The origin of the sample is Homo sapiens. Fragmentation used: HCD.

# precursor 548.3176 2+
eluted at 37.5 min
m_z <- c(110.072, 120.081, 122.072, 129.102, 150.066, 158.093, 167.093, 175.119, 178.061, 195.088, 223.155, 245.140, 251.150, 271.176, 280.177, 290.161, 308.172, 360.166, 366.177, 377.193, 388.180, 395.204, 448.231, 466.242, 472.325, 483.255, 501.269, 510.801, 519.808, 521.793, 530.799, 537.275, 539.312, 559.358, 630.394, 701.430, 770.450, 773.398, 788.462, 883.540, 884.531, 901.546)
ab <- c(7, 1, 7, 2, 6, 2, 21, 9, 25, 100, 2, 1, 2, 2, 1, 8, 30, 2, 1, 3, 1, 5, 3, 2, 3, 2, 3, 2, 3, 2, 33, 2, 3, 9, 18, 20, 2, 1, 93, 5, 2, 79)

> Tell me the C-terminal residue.
R, that is, arginine.

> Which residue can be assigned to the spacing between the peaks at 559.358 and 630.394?
The residue matching the gap of 71.036 is alanine (A), residue mass 71.037.

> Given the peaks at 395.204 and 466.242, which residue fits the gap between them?
Peak-to-peak difference 71.038; matches alanine (A), residue mass 71.037.

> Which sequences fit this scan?
#1 GHLSAASALLR (99%)

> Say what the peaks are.
110.072  immonium H
158.093  y1-NH3
167.093  a2
175.119  y1
195.088  b2
223.155  internal HL-CO
251.150  internal HL
271.176  y2-NH3
290.161  b3-H2O
308.172  b3
377.193  b4-H2O
395.204  b4
448.231  b5-H2O
466.242  b5
472.325  y4
510.801  y10-H2O^2
519.808  y10^2
537.275  b6
539.312  p-H2O^2
559.358  y5
630.394  y6
701.430  y7
770.450  y8-H2O
788.462  y8
883.540  y9-H2O
901.546  y9